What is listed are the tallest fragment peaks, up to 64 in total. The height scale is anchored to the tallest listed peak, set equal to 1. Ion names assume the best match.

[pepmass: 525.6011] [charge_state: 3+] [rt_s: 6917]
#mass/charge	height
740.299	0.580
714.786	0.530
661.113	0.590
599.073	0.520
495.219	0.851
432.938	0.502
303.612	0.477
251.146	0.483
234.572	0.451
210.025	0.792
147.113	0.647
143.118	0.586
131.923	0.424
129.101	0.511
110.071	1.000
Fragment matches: 147.113 -> y1 +K; 251.146 -> b2 +HI; 495.219 -> b4 +ED; 740.299 -> b7 +MGG; 129.101 -> y1-H2O; 110.071 -> imm. H
Assignment: HIEDMGGLDAYLIK (strong, 90%)
Elemental formula: C70H111N17O22S | Mass error: +0.3 ppm | Share of listed intensity explained: 46% | Bond coverage: 4 of 13 | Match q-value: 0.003 | Protein: Mitochondrial ribosomal protein L28 (CHLRE_13g579150v5, A0A2K3D077) | Location: 84-97 | Observed mass: 1573.781 Da

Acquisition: The specimen is from Chlamydomonas reinhardtii. Protease used: trypsin. Instrument: Q Exactive.